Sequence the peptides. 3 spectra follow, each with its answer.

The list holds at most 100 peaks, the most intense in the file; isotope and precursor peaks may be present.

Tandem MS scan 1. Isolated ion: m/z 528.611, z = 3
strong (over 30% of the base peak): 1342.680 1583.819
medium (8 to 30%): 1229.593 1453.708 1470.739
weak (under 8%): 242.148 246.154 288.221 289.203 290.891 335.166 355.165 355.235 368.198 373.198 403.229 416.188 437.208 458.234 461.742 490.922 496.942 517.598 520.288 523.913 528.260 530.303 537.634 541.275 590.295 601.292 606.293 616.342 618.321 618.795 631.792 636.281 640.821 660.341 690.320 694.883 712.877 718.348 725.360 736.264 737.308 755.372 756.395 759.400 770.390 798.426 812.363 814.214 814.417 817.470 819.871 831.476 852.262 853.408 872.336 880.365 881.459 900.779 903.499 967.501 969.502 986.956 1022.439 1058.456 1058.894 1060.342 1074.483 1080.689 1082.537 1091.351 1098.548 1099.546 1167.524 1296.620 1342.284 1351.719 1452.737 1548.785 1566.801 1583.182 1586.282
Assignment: LQLMEK[hydroxyisobutyryl]HQSDLR
ID confidence: good
Peaks accounted for: 403.229 (y3) | 618.321 (y5) | 755.372 (y6) | 969.502 (y7) | 1098.548 (y8) | 1229.593 (y9) | 1342.680 (y10) | 1470.739 (y11) | 242.148 (b2) | 355.235 (b3) | 1296.620 (b10) | 601.292 (y5-NH3) | 541.275 (y8-NH3++) | 606.293 (y9-H2O++) | 1452.737 (y11-H2O) | 1453.708 (y11-NH3) | 1583.819 (p) | 1099.546 (y8 iso1)

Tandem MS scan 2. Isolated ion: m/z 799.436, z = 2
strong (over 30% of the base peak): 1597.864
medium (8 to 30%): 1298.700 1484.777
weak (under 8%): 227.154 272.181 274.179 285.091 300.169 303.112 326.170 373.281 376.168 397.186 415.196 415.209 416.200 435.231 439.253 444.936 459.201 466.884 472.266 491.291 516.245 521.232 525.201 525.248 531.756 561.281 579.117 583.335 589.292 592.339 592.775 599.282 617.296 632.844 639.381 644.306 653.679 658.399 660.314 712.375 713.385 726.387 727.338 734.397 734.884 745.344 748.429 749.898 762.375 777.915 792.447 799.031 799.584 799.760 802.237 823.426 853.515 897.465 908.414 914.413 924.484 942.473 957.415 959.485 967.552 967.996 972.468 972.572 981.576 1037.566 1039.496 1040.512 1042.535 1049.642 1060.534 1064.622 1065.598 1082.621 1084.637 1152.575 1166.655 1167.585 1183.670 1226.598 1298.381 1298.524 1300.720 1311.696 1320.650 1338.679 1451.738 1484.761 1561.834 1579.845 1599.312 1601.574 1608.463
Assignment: IWDTTQK[hydroxyisobutyryl]EHLLK
ID confidence: good
Peaks accounted for: 373.281 (y3) | 639.381 (y5) | 853.515 (y6) | 981.576 (y7) | 491.291 (y7++) | 1082.621 (y8) | 1183.670 (y9) | 592.339 (y9++) | 1298.700 (y10) | 1484.777 (y11) | 300.169 (b2) | 415.196 (b3) | 516.245 (b4) | 617.296 (b5) | 745.344 (b6) | 959.485 (b7) | 1338.679 (b10) | 1451.738 (b11) | 726.387 (b11++) | 1064.622 (y8-H2O) | 1065.598 (y8-NH3) | 1166.655 (y9-NH3) | 583.335 (y9-H2O++) | 397.186 (b3-H2O) | 599.282 (b5-H2O) | 727.338 (b6-H2O) | 1320.650 (b10-H2O) | 272.181 (a2) | 1597.864 (p)

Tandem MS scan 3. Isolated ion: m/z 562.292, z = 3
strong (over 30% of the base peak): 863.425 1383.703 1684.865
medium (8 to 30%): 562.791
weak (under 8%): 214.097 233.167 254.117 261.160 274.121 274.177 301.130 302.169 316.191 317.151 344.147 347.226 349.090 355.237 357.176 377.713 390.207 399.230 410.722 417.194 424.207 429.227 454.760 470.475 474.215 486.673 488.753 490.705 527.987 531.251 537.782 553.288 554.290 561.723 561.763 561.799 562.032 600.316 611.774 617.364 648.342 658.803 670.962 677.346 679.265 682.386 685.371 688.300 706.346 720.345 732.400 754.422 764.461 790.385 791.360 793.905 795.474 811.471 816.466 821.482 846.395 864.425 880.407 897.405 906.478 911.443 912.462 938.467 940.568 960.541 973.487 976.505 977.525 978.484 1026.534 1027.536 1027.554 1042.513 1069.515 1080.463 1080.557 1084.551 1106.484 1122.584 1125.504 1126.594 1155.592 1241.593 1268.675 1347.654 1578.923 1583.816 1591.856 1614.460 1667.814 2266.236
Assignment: TK[Lactyl]DLAGC[Carbamidomethyl]IHGLSNVK
ID confidence: good
Peaks accounted for: 617.364 (y6) | 754.422 (y7) | 377.713 (y7++) | 1027.536 (y9) | 1084.551 (y10) | 1155.592 (y11) | 1268.675 (y12) | 1383.703 (y13) | 1583.816 (y14) | 302.169 (b2) | 417.194 (b3) | 720.345 (b13++) | 274.177 (a2) | 1684.865 (p) | 357.176 (int DLAG)

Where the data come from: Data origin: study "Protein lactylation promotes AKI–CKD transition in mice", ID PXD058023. Species sampled: Mus musculus. Enzymatic digestion was performed using trypsin. Analysis was carried out on timsTOF Pro. Where isotope peaks gave a fragment's charge, it was converted to its singly charged m/z.